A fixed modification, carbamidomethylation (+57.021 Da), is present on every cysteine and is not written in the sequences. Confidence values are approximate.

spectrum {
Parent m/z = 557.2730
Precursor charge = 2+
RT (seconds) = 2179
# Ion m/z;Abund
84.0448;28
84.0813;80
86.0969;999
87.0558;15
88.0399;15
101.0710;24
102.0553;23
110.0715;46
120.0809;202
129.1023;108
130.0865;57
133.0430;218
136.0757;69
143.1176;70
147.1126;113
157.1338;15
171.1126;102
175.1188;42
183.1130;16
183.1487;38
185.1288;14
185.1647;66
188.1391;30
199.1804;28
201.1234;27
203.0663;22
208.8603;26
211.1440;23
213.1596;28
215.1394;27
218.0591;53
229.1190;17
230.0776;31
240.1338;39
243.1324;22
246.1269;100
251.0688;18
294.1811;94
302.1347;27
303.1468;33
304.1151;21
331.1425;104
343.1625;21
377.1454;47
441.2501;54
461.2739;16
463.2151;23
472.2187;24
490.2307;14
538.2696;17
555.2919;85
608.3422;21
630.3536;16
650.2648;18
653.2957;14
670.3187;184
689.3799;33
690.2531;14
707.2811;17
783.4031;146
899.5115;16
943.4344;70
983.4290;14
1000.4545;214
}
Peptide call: LGCIDNFFK
Confidence in the match: high, 99%
Also possible: none in contention
Chemical formula: C51H76N12O14S
Theoretical neutral mass: 1112.5325 Da
Precursor mass error: -0.9 ppm
Matched intensity: 78%
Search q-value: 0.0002
Stretches of unproven order: none
Identified fragments:
| m/z | ion |
|---|---|
| 84.0813 | imm(K-NH3) |
| 86.0969 | imm(L/I) |
| 87.0558 | imm(N) |
| 88.0399 | imm(D) |
| 120.0809 | imm(F) |
| 129.1023 | y1-H2O |
| 130.0865 | y1-NH3 |
| 133.0430 | imm(C(cam)) |
| 143.1176 | a2 |
| 147.1126 | y1 |
| 171.1126 | b2 |
| 201.1234 | internal-ID-CO |
| 218.0591 | internal-GC |
| 229.1190 | internal-ID |
| 230.0776 | internal-DN |
| 294.1811 | y2 |
| 303.1468 | a3 |
| 331.1425 | b3 |
| 343.1625 | internal-IDN |
| 377.1454 | internal-DNF |
| 441.2501 | y3 |
| 463.2151 | y7-H2O 2+ |
| 472.2187 | y7 2+ |
| 490.2307 | internal-IDNF |
| 538.2696 | y4-NH3 |
| 555.2919 | y4 |
| 653.2957 | y5-NH3 |
| 670.3187 | y5 |
| 783.4031 | y6 |
| 943.4344 | y7 |
| 983.4290 | y8-NH3 |
| 1000.4545 | y8 |

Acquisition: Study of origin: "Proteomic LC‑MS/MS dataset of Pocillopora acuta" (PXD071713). The specimen is from Pocillopora acuta. Sample details: material: whole larvae (pool of 10); time: planula larva. Cleavage enzyme: trypsin. Precursors were fragmented using HCD; instrument: Q Exactive HF.